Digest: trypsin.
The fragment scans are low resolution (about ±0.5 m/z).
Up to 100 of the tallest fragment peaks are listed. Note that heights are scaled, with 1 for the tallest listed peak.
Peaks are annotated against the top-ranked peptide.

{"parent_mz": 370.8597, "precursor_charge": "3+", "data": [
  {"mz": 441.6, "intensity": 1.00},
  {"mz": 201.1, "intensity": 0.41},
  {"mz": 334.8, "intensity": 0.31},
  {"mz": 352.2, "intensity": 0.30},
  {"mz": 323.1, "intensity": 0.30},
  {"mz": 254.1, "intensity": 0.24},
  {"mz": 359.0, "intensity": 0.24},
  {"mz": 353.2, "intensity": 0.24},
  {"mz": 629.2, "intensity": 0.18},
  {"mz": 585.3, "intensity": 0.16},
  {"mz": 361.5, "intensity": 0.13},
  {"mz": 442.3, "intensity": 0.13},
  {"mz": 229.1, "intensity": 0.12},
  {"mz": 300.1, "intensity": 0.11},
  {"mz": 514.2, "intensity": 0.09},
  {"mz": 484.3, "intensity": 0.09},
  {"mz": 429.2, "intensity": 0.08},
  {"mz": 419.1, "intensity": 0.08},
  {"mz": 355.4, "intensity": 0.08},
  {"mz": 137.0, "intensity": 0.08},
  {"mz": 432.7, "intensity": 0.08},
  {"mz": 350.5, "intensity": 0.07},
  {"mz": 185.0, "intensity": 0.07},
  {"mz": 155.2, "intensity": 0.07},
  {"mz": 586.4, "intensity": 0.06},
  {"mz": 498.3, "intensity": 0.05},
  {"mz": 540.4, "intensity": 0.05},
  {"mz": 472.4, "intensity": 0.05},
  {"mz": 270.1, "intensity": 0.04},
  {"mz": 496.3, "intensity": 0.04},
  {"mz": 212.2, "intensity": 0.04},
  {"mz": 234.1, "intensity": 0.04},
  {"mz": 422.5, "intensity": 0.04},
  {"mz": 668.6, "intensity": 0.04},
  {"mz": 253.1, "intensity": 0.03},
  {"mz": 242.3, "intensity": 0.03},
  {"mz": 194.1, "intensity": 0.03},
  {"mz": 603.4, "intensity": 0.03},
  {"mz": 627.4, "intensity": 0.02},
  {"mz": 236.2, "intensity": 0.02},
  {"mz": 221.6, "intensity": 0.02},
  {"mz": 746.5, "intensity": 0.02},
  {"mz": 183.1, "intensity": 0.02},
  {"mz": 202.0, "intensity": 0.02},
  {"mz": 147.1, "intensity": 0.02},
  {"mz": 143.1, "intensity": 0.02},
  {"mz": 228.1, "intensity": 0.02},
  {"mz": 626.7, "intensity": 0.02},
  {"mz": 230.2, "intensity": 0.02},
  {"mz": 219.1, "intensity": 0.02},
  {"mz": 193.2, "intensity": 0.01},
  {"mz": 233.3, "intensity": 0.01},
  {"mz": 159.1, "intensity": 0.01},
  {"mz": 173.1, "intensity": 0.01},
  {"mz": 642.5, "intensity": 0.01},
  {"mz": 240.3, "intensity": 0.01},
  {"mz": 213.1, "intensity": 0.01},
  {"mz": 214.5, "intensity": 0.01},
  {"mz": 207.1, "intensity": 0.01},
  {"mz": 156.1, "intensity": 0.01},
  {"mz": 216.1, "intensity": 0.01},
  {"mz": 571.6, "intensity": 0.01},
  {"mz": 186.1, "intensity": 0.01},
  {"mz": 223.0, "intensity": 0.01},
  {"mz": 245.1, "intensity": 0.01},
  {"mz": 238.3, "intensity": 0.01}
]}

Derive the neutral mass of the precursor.
By the relation M = (m/z − 1.00728) × 3, M is 1109.557 Da.

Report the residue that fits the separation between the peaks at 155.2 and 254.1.
gap=98.9; residue=valine (V); residue mass=99.1

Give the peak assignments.
ion	m/z
y1-H2O	137.0
y1	155.2
a2	201.1
b2	229.1
y2-H2O	236.2
y2	254.1
y3-NH3	352.2
b7++	429.2
y7++	441.6
y4	484.3
y8++	498.3
b5	627.4
y6	746.5

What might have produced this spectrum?
1. DIK[Label:13C(6)15N(2)]DFDDVK[Label:13C(6)15N(2)] 99%